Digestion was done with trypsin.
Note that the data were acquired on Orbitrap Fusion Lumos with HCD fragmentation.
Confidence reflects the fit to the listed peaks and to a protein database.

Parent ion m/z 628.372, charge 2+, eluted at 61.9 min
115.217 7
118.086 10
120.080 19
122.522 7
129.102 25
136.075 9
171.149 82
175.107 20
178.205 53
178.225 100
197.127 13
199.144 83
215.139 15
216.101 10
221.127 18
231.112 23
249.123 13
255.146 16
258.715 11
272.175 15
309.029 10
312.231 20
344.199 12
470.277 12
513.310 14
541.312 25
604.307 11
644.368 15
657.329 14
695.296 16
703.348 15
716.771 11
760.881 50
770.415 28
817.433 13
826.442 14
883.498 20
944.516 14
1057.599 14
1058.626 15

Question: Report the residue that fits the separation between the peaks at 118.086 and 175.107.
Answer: A difference of 57.021 is observed; it matches glycine (G), residue mass 57.021.

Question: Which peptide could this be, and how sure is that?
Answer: VVLTQANK(+114.04)LGV, confident, 99%

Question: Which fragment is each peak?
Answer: 118.086 y1+ | 171.149 a2+ | 175.107 y2+ | 199.144 b2+ | 312.231 b3+ | 513.310 y4-NH3+ | 541.312 b9++ | 644.368 y5+ | 826.442 y7-NH3+ | 944.516 y8+ | 1057.599 y9+